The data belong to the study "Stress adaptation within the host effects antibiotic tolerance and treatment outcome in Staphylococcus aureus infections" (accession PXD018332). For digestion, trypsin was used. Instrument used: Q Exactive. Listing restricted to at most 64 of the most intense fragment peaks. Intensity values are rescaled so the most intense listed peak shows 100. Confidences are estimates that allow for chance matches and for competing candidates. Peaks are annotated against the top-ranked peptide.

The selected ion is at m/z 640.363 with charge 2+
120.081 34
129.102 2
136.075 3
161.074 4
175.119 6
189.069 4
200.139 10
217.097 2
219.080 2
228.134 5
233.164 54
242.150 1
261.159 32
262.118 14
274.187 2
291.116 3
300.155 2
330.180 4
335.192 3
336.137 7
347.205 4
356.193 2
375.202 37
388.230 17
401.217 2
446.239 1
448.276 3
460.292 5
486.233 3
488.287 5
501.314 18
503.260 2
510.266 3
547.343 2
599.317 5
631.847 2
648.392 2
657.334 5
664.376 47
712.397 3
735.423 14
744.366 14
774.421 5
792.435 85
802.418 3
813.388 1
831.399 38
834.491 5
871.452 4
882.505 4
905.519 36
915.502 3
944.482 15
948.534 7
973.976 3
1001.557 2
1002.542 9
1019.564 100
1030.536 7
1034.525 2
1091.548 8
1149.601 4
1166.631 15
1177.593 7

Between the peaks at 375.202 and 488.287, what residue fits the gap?
With a residue mass of 113.084, leucine or isoleucine (L/I) matches the gap of 113.085.

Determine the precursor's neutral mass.
Taking the proton mass 1.00728 off the m/z and then multiplying by 2 gives 1278.711 Da.

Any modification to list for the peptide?
No.

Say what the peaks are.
{"175.119": "y1 +R", "274.187": "y2 +V", "388.230": "y4 +GG", "501.314": "y5 +L", "664.376": "y6 +Y", "792.435": "y7 +Q", "905.519": "y8 +I", "1019.564": "y9 +N", "1166.631": "y10 +F", "261.159": "b2 +IF", "375.202": "b3 +N", "488.287": "b4 +I", "1002.542": "y9-NH3", "1149.601": "y10-NH3", "599.317": "b5-NH3", "233.164": "a2", "347.205": "a3", "460.292": "a4", "631.847": "parent-NH3 2+", "200.139": "int(NI-CO)", "228.134": "int(NI)", "242.150": "int(IQ)", "262.118": "int(FN)", "356.193": "int(NIQ)", "503.260": "int(FNIQ)", "120.081": "immonium F", "136.075": "immonium Y"}

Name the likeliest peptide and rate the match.
* IFNIQYLGGVR, secure, 99%

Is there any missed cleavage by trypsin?
None present.

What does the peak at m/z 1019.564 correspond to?
At m/z 1019.564: y9, corresponding to the last 9 residues (NIQYLGGVR), charge 1+.

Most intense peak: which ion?
m/z 1019.564 is labelled y9, which refers to the last 9 residues (NIQYLGGVR), charge 1+.